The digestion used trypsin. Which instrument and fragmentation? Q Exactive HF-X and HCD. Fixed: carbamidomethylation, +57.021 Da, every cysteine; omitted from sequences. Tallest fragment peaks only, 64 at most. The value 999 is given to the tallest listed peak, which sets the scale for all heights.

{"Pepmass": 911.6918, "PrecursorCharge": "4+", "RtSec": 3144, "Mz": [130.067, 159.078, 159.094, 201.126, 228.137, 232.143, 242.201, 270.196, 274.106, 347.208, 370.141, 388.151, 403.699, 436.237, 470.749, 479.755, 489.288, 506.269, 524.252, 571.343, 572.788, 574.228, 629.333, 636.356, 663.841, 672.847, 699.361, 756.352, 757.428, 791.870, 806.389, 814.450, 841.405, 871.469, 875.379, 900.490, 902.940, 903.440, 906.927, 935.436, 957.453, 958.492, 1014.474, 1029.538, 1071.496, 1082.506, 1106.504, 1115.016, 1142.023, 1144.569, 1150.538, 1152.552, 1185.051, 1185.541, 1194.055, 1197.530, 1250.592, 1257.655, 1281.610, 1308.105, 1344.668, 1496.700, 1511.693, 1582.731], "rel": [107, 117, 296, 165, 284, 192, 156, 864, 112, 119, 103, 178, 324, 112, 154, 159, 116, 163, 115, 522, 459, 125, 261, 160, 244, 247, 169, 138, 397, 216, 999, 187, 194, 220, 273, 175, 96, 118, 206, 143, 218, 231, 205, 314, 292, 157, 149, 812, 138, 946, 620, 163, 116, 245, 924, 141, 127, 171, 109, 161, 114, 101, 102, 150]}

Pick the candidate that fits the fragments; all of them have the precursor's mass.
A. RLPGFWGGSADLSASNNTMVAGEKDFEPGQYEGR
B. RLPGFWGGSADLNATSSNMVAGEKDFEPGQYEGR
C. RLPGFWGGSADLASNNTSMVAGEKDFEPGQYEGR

A

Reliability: almost certain, 99%
Assigned peaks: SA internal 159.078 | immonium W 159.094 | LS internal 201.126 | y2 232.143 | a2 242.201 | b2 270.196 | SAD internal 274.106 | y7(2+) 403.699 | b8(2+) 436.237 | b9-H2O(2+) 470.749 | b9(2+) 479.755 | b10-H2O(2+) 506.269 | y4 524.252 | b5 571.343 | b11(2+) 572.788 | b12(2+) 629.333 | b13-H2O(2+) 663.841 | b13(2+) 672.847 | b14-H2O(2+) 699.361 | y13(2+) 756.352 | b6 757.428 | y14(2+) 791.870 | y7 806.389 | b7 814.450 | y15(2+) 841.405 | b8 871.469 | y16(2+) 906.927 | y8 935.436 | y17(2+) 957.453 | y18(2+) 1014.474 | b10 1029.538 | y19(2+) 1071.496 | y9 1082.506 | y20-NH3(2+) 1106.504 | y20(2+) 1115.016 | y21-NH3(2+) 1142.023 | b11 1144.569 | y21(2+) 1150.538 | y22-H2O(2+) 1185.051 | y22-NH3(2+) 1185.541 | y22(2+) 1194.055 | y10 1197.530 | y23(2+) 1250.592 | b12 1257.655 | y24(2+) 1308.105 | y13 1511.693 | y14 1582.731
Looks chimeric with: INVNTECQEVFAAATR, charge 2, m/z 911.95; its peaks: b2 228.137 | y3 347.208 | y5 489.288 | y6 636.356 | y11 1281.610 | y13 1496.700